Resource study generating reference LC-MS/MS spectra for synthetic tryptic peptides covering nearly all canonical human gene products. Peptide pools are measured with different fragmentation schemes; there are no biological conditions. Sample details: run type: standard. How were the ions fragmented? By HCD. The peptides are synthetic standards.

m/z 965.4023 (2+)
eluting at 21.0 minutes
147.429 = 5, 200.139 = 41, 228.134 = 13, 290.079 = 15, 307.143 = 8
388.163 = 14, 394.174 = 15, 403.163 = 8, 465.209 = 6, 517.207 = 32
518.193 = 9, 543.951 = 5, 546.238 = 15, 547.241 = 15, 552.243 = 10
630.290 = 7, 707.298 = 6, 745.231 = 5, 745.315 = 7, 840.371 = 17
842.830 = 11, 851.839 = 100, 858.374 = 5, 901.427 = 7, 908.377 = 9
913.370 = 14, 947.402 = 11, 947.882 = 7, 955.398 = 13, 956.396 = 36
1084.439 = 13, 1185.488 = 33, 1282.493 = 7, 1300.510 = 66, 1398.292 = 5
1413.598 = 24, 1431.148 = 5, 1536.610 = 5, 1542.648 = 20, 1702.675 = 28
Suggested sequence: NIC(cam)EIDTEDC(cam)KSASC(cam)K
Match confidence: secure, 99%
PTMs: carbamidomethylation on C3, carbamidomethylation on C10 and carbamidomethylation on C15; Formula: C74H124N22O32S3; Calculated mass: 1928.7914 Da; Error: -0.7 ppm; Share of listed intensity explained: 85%; Residues whose order the peaks leave open: C10-K11, C15-K16
Fragment ions:
y2+: 307.143
y3+: 394.174
y4+: 465.209
y5+: 552.243
y7+: 840.371
y8+: 955.398
y9+: 1084.439
y10+: 1185.488
y11+: 1300.510
y12+: 1413.598
y12++: 707.298
y13+: 1542.648
y14+: 1702.675
y14++: 851.839
y15++: 908.377
b2+: 228.134
b3+: 388.163
b4+: 517.207
b5+: 630.290
b6+: 745.315
b13+: 1536.610
y11-H2O+: 1282.493
y14-H2O++: 842.830
a2+: 200.139
prec-H2O++: 956.396
C(cam)E internal: 290.079
IC(cam)E internal: 403.163
C(cam)EID internal: 518.193